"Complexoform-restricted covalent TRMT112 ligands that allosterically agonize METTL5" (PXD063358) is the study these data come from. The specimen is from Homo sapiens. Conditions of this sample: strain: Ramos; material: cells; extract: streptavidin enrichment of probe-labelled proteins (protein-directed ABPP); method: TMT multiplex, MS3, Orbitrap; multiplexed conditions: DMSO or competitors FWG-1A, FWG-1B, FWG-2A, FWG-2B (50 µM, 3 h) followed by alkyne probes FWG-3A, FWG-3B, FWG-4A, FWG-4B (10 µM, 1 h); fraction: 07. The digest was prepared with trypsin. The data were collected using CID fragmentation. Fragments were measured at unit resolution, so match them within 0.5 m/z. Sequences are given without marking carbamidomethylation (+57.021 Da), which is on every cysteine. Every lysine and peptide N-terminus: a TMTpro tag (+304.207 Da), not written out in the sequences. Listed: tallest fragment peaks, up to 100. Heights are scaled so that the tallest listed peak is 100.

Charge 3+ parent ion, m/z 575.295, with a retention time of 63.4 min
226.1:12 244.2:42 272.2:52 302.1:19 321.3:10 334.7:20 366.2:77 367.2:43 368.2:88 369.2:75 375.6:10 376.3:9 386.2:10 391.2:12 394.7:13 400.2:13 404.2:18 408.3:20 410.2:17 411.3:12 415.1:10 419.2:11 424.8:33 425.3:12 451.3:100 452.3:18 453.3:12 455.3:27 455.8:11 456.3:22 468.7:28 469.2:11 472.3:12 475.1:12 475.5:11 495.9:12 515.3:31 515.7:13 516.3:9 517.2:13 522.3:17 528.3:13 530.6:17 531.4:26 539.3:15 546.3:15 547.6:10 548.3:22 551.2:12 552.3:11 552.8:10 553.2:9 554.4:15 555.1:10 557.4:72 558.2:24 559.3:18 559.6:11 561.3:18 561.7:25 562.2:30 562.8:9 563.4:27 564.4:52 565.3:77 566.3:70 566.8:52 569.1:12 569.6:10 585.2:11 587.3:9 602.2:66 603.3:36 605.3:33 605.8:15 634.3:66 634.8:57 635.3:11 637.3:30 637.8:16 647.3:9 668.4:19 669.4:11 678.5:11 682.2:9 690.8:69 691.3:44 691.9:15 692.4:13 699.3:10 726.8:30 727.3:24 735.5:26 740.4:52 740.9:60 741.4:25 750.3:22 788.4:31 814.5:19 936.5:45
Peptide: AVQFGEWSDQPR, probability 0.90
Modified residues: only the fixed ones
Intensity explained: 16%
Protein's organism: Homo sapiens
Precursor neutral mass: 1722.863 Da
Residues whose order the peaks leave open: G5-E6, P11-R12
Identified fragments:
m/z 602.2: y(5)+
m/z 272.2: y(2)+
m/z 936.5: b(6)+
m/z 605.3: b(8)++
m/z 788.4: y(6)+
m/z 515.3: y(4)+
m/z 726.8: b(10)++
m/z 468.7: b(6)++
m/z 750.3: b(4)+
m/z 561.3: y(9)++
m/z 400.2: y(3)+
m/z 394.7: y(6)++
m/z 475.5: b(2)+
m/z 376.3: b(1)+